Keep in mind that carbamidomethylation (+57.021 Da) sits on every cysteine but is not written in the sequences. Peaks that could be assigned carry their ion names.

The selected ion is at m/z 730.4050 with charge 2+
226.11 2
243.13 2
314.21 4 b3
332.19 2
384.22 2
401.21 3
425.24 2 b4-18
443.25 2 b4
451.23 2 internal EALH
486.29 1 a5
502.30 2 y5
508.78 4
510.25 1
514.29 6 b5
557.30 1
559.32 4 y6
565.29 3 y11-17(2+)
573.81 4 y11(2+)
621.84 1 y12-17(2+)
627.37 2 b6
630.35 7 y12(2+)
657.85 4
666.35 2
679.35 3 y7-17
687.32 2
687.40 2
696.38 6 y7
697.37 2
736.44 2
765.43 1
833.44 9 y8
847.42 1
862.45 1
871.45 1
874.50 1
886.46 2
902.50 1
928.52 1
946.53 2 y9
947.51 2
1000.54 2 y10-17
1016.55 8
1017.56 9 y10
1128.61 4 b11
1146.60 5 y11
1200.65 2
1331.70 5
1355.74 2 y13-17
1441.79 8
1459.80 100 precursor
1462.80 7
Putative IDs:
#1 SLIEALHHGGLANK [very high]
Formula: C64H106N20O19
Theoretical neutral mass: 1458.7943 Da
Precursor mass error: +0.8 ppm
Intensity explained: 72%
Protein match: CTP synthase (pyrG, B8GW64)
Position in protein: 313-326
Precursor neutral mass: 1458.795 Da

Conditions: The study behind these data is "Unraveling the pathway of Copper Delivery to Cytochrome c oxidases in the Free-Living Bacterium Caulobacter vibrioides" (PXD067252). Sample source (organism): Caulobacter vibrioides NA1000. Sample conditions: strain: NA1000; material: whole cells. The sample was digested using trypsin. Run on timsTOF Pro.